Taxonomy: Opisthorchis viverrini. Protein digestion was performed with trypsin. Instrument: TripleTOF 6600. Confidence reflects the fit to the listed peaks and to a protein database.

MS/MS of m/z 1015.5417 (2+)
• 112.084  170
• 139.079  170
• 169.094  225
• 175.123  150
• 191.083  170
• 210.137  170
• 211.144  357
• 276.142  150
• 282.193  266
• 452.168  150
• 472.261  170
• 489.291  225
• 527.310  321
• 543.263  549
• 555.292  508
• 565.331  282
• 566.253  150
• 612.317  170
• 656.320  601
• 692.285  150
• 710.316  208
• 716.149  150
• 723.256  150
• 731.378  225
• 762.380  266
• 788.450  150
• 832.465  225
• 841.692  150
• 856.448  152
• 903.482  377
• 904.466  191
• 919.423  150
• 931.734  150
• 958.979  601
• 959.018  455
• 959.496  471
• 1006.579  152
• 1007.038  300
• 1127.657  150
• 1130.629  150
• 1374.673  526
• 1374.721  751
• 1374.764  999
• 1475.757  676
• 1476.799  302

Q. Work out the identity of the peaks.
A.
- 175.123: y_1
- 489.291: y_4
- 731.378: y_6
- 832.465: y_7
- 903.482: y_8
- 1130.629: y_10
- 1374.721: y_12
- 1475.757: y_13
- 959.018: y_17^2+
- 211.144: b_2
- 555.292: b_5
- 656.320: b_6
- 472.261: y_4-NH3
- 1007.038: precursor-NH3^2+
- 543.263: internal PALC[+57.0215]T
- 112.084: imm. R-NH3

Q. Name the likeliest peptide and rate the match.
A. IPALC[+57.0215]TPFNLATLETNVR [99%]

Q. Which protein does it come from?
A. TMS membrane protein/tumor differentially expressed protein (T265_07464, A0A074ZCV5), residues 513 to 530; the same sequence is also encoded elsewhere (other genes: 1).

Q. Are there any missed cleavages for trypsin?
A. No site was missed.

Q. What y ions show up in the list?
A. y1, y4, y6, y7, y8, y10, y12, y13 and y17.